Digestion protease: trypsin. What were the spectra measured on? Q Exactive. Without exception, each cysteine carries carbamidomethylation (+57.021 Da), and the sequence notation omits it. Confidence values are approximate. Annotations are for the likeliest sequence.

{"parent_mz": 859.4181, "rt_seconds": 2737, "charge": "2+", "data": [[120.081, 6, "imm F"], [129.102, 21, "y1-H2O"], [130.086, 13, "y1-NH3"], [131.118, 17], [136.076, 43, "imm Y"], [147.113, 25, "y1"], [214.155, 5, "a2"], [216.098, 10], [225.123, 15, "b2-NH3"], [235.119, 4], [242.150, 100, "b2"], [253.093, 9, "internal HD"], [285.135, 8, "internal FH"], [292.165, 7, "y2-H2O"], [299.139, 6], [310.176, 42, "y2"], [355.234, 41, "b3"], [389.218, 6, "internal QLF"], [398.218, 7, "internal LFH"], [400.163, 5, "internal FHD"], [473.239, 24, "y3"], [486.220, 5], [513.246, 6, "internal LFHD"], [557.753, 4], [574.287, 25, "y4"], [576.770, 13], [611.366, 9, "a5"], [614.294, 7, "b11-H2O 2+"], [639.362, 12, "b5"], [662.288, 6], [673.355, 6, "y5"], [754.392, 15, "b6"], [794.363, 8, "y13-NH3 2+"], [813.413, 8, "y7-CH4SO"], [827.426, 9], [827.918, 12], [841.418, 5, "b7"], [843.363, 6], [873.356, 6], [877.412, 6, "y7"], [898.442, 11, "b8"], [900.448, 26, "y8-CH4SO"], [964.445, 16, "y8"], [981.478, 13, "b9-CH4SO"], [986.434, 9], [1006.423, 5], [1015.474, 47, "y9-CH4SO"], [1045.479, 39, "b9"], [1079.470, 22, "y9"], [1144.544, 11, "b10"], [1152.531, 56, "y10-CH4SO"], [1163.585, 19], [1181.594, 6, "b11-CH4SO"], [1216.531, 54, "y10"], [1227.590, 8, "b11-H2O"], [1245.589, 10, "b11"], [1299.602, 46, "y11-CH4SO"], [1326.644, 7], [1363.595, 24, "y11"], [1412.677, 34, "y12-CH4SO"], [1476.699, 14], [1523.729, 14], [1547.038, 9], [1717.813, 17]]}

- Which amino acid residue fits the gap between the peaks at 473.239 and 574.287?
  The match is threonine (T): gap 101.048, residue mass 101.048.

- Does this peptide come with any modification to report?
  Yes, it carries oxidation on M9.

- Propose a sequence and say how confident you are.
  IQLFHDSGM(ox)VTYYK [99%]

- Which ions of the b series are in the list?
  b2, b3, b5, b6, b7, b8, b9, b10 and b11.

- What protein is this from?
  Copper resistance protein NlpE (FUT82_04505, A0AAE6IS49, Treponema phagedenis), residues 95 to 108 (other genes whose proteins hold it: 1).

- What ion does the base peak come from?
  The ion observed at m/z 242.150 is b2. It represents the first 2 residues (IQ), charge 1+.